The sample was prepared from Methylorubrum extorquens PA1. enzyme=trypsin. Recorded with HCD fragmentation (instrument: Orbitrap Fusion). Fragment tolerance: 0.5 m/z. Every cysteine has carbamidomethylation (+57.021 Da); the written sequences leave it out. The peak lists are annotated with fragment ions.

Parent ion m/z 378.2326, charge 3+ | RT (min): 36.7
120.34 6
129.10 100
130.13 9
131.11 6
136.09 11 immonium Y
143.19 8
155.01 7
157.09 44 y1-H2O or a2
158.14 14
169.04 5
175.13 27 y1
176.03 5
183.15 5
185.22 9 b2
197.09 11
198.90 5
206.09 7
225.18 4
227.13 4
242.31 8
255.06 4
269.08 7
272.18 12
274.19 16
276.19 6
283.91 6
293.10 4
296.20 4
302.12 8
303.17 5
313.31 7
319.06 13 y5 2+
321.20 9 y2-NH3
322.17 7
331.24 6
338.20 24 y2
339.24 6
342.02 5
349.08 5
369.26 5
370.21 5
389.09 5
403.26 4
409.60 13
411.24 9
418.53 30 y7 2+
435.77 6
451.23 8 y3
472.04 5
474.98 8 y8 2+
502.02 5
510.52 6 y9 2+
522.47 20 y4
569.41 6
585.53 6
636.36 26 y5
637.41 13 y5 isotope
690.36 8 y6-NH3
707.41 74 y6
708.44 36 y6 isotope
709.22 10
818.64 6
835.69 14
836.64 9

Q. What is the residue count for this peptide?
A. It has 10 residues.

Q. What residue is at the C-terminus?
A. R, arginine.

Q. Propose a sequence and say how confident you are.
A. LALKANALYR 0.99